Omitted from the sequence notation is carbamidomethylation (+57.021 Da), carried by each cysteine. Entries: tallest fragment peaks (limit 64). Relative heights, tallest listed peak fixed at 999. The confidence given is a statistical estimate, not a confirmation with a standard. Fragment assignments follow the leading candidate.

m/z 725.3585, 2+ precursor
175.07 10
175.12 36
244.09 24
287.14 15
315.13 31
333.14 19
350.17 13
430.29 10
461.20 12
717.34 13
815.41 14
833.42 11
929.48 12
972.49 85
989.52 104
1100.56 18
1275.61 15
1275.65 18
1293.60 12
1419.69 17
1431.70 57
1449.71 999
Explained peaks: 1449.71: parent | 989.52: y8 | 972.49: y8-17 | 175.12: y1 | 315.13: b4-18 | 244.09: b3-18 | 333.14: b4 | 1100.56: y9-17 | 1275.65: y11 | 1275.61: b12 | 287.14: int. SAQ | 461.20: b5 | 175.07: b2 | 430.29: y3
Possible sequences:
1. SSSAQPFGEEVRR, strong
Chemical formula: C60H96N20O22 | Calculated mass: 1448.7008 Da | Precursor error: +1.1 ppm | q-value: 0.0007 | From protein: nitric oxide dioxygenase (SMACR_05696, A0A8S8ZP45) | Position in protein: 313-325

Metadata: The analysed material came from Sordaria macrospora. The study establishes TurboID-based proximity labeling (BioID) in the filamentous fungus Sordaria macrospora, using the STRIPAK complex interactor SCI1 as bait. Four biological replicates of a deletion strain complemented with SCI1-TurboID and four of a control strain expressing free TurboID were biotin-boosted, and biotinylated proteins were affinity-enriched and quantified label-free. Digested with trypsin. Instrument for these spectra: Q Exactive HF. Fragment peaks have been charge-reduced to 1+ wherever their charge could be determined.